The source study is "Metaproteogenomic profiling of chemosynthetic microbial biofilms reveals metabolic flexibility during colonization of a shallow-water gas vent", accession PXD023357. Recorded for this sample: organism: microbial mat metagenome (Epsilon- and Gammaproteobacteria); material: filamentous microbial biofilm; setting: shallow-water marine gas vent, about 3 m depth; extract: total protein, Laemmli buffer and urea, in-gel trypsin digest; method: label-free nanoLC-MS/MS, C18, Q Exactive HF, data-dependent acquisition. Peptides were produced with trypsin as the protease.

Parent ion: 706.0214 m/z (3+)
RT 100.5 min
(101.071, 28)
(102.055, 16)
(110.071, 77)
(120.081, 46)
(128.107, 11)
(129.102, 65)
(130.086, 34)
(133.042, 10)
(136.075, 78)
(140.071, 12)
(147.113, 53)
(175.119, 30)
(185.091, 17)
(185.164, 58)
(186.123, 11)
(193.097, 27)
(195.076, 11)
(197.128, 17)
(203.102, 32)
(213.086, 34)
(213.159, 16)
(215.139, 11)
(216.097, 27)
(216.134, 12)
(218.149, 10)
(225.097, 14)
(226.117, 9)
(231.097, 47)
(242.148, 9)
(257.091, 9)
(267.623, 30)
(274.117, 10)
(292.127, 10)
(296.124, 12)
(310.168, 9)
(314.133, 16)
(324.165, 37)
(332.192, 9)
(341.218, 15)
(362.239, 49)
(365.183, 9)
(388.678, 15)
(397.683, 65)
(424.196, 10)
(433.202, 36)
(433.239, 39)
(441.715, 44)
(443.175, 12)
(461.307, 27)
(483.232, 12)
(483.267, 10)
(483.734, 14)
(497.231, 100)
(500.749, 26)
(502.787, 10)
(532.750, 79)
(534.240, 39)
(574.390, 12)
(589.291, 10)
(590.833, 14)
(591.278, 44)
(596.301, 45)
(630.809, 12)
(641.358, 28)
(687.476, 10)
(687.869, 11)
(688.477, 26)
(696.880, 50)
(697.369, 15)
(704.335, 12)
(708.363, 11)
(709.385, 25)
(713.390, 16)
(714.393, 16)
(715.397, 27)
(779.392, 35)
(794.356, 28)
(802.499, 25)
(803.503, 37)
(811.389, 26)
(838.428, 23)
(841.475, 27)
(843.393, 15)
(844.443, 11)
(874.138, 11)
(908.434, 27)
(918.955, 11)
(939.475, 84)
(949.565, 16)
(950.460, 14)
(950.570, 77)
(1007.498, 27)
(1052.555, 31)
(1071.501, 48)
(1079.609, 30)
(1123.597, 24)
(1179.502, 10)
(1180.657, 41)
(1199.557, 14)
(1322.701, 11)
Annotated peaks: b(9)++ = 497.231 | y(8) = 939.475 | b(10)++ = 532.750 | imm. Y = 136.075 | imm. H = 110.071 | b(7)++ = 397.683 | y(1)-H2O = 129.102 | y(1) = 147.113 | y(5) = 596.301 | y(4) = 433.239 | b(5) = 534.240 | b(6)++ = 324.165 | b(8)++ = 433.202 | y(1)-NH3 = 130.086 | y(9) = 1052.555 | b(5)++ = 267.623 | imm. Q = 101.071 | b(7) = 794.356 | y(6) = 709.385 | y(10) = 1123.597 | y(7) = 838.428 | imm. E = 102.055 | b(7)-H2O++ = 388.678 | b(2) = 225.097 | b(12)-H2O++ = 630.809 | b(13)++ = 704.335 | y(12) = 1322.701 | b(11)++ = 589.291 | y(2) = 218.149 | b(8)-H2O++ = 424.196 | y(3) = 332.192
Interpretation: HSTAHLM[Oxidation]AQAITELYTNAK
Certainty: 99%
Share of listed intensity explained: 43%; Bond coverage: 15 of 18; Residues the ladder does not order: H1-S2, T3-H5